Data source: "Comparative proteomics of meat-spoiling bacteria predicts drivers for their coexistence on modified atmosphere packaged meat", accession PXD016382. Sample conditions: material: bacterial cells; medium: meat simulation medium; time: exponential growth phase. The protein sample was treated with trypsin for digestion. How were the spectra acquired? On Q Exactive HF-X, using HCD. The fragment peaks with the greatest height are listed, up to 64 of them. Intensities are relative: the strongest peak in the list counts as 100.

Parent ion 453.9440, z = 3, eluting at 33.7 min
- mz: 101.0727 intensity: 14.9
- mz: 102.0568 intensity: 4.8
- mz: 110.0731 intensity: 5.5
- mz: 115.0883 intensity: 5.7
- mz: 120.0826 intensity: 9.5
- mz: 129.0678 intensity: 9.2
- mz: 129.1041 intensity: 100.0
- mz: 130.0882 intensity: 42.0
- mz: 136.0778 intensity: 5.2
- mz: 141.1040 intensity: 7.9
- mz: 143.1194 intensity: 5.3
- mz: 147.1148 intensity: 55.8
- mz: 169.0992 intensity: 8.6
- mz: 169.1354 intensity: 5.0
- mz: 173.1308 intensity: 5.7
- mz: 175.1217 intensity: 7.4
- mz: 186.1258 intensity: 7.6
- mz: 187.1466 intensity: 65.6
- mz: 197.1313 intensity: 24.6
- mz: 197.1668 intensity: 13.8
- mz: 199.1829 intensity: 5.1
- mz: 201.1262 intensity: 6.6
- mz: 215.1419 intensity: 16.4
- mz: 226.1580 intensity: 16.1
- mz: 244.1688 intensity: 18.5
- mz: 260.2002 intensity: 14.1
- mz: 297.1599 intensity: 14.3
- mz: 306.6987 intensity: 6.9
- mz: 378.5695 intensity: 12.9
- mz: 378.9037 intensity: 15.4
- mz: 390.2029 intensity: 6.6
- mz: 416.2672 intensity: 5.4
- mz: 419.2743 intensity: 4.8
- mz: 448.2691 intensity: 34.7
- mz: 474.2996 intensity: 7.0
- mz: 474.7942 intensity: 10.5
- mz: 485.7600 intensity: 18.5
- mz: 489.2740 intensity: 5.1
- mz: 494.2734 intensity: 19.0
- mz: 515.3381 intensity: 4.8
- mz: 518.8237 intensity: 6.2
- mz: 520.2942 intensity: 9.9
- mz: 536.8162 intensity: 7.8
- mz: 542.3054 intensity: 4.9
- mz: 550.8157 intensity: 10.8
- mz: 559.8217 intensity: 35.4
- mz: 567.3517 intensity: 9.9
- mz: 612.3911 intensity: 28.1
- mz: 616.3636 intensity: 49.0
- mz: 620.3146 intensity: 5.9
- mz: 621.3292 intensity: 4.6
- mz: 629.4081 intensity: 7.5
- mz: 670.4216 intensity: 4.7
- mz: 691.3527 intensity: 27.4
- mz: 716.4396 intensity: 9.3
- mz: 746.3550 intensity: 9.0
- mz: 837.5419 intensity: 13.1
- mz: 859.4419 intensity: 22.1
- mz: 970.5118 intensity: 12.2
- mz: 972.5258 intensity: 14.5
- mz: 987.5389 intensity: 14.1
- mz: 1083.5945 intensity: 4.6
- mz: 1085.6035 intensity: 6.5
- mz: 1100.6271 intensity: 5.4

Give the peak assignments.
y1 +K = 147.1148; y2 +I = 260.2002; y3(2+) +I = 187.1466; y6 +PAE = 670.4216; y9(2+) +YRE = 559.8217; y10(2+) +I = 616.3636; b8 = 987.5389; b8(2+) = 494.2734; b9 +I = 1100.6271; b9(2+) = 550.8157; y1-H2O = 129.1041; y1-NH3 = 130.0882; b8-NH3 = 970.5118; b8-NH3(2+) = 485.7600; b9-NH3 = 1083.5945; b9-NH3(2+) = 542.3054; precursor-NH3(3+) = 448.2691; int. PA-CO = 141.1040; int. PA = 169.0992; immonium E = 102.0568; immonium Y = 136.0778

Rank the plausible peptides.
KIYREPAEIIK (0.99)
Another precursor seems to contribute: TLAMVNEK [z=2] - b2 = 215.1419; y3 = 390.2029; y4 = 489.2740; y5 = 620.3146; y6 = 691.3527